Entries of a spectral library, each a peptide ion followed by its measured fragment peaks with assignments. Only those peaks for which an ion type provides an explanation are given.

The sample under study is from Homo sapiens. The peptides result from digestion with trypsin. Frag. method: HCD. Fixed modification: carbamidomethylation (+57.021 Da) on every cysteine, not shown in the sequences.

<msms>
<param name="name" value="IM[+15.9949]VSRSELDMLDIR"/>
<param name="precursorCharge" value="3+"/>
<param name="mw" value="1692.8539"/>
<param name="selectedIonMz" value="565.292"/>
<mz>104.053 158.092 175.119 197.128 201.123 229.117 261.126 271.176 288.203 360.156 403.229 516.313 524.259 559.282 647.354 667.838 717.374 755.399 758.893 762.381 790.892 791.393 819.399 875.462 983.518 1091.537</mz>
<rel_int>3 4 23 4 3 3 7 6 100 2 4 4 2 3 12 3 12 3 11 6 3 3 3 4 4 2</rel_int>
<annotation>"imm(M)" "y1-NH3" "y1" "b2-CH4SO" "internal LD-CO" "internal LD" "b2" "y2-NH3" "y2" "internal LDM" "y3" "y4" "b9++" "parent-H2O+++" "y5" "y11++" "y12++" "b7-CH4SO" "y13-CH4SO++" "y6" "y13++" "y13++ 13C" "b7" "y7" "b9-CH4SO" "y9"</annotation>
</msms>
Est. probability: 0.99

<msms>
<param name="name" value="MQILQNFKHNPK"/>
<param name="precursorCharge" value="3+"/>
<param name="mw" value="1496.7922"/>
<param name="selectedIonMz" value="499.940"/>
<mz>101.072 104.054 120.082 129.103 147.114 226.157 243.082 244.167 260.108 358.210 495.271 498.264 506.771 507.271 563.317 619.854 623.365 675.375 683.887 884.478 1012.528 1125.627</mz>
<rel_int>14 100 12 16 10 11 19 44 39 10 12 14 9 9 47 68 10 35 13 17 11 5</rel_int>
<annotation>"imm(Q)" "imm(M)" "imm(F)" "y1-H2O" "y1" "y2-H2O" "b2-NH3" "y2" "b2" "y3" "y4" "y8-NH3++" "y8++" "y8++ 13C" "y9++" "y10++" "y5" "y11-NH3++" "y11++" "y7" "y8" "y9"</annotation>
</msms>
Est. probability: 0.99